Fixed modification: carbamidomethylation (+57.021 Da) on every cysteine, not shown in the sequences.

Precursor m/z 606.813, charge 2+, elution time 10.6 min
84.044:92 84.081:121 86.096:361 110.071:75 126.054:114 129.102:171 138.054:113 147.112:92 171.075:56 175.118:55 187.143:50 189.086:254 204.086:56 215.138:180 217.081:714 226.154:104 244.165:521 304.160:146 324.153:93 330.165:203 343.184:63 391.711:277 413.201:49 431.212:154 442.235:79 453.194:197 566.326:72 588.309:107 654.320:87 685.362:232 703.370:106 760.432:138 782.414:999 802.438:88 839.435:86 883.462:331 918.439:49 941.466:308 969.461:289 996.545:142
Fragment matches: none made
Top candidate: not identified

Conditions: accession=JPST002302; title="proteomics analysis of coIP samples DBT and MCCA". The specimen is from Mus musculus. Protein digestion was performed with trypsin. Instrument: Q Exactive; fragmentation: HCD.